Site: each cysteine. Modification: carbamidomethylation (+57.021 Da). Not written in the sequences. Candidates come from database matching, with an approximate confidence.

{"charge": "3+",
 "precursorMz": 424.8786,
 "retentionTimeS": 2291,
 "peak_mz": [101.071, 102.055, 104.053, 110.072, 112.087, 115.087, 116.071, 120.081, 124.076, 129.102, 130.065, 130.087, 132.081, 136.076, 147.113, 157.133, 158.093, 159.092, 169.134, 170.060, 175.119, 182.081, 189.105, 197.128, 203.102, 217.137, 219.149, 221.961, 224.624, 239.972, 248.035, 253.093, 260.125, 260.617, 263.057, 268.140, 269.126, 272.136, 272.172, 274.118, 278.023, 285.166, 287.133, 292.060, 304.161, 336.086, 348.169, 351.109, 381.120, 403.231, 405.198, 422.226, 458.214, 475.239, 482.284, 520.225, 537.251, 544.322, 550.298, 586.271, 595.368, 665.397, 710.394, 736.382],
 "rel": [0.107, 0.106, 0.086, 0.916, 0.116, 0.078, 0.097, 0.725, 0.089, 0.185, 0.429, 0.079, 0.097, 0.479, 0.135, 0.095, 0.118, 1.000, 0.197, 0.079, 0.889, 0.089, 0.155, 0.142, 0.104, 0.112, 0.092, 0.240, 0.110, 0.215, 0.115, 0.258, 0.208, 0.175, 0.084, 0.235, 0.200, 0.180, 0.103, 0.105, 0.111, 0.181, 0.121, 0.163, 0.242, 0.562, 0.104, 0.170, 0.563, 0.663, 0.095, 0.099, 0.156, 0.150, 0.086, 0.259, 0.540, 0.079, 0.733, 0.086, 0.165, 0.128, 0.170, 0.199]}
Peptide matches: {"QRHDWFVER": "99%"}
Precursor mass error: -1.6 ppm | Intensity explained: 56% | Bonds covered: 7 of 8 | Neutral mass: 1271.614 Da | Residues the ladder does not order: Q1-R2
What each peak is:
a1	101.07
E immonium	102.06
H immonium	110.07
R-NH3 immonium	112.09
F immonium	120.08
y1-NH3	158.09
W immonium	159.09
y1	175.12
b3-NH3(2+)	203.10
HD internal	253.09
b4-H2O(2+)	260.13
b4-NH3(2+)	260.62
b2-NH3	268.14
b4(2+)	269.13
b2	285.17
y2-NH3	287.13
y2	304.16
y3	403.23
b3-NH3	405.20
b3	422.23
b4-NH3	520.23
b4	537.25
y4	550.30
y5	736.38

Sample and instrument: The protease used was trypsin. Acquisition: HCD on Q Exactive HF.